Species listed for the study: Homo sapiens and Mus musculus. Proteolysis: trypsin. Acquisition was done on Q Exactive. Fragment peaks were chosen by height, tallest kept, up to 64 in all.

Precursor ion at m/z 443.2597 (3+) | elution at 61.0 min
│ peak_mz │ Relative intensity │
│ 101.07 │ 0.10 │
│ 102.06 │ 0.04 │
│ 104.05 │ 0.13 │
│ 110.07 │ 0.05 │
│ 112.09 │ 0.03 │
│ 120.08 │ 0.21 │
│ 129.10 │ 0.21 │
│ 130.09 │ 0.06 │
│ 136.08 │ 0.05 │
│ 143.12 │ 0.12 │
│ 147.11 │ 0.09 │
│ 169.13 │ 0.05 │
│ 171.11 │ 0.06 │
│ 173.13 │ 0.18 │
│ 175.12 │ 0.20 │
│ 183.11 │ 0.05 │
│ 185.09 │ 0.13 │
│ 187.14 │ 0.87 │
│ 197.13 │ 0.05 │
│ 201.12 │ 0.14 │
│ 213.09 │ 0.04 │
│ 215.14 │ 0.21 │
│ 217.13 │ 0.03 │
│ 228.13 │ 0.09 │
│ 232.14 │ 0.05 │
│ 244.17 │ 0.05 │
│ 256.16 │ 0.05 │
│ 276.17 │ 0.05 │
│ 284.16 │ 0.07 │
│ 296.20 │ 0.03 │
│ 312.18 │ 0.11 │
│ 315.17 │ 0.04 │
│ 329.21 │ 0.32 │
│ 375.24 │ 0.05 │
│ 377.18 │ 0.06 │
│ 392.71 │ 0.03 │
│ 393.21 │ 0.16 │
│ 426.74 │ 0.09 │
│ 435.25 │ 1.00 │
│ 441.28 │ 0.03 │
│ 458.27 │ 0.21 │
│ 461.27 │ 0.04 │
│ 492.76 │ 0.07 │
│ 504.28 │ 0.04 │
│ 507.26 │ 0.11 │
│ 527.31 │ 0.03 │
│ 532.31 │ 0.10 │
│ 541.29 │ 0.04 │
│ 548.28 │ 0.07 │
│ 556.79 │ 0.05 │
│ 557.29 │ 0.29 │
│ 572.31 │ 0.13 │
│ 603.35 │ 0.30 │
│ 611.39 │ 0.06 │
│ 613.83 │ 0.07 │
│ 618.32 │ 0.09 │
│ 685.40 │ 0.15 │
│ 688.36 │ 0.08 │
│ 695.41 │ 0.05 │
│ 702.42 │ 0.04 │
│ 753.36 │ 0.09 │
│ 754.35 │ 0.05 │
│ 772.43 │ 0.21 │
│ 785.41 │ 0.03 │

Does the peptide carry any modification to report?
The answer is no.

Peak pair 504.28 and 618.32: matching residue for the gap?
The separation is 114.04, consistent with asparagine (N) at residue mass 114.04.

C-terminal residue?
Arginine, written R.

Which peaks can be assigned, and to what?
y1 +R at 175.12 | y2 +T at 276.17 | y3 +V at 375.24 | y4 +E at 504.28 | y5 +N at 618.32 | b4 at 441.28 | b6 +IG at 611.39 | b2-H2O(2+) at 120.08 | imm. Q at 101.07 | imm. E at 102.06 | imm. R-NH3 at 112.09

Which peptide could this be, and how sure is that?
KQLAIGVNEVTR
Confidence in the match: 99%

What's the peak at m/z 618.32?
Peak m/z 618.32 -> y5: the last 5 residues (NEVTR), charge 1+.

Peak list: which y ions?
y1, y2, y3, y4 and y5.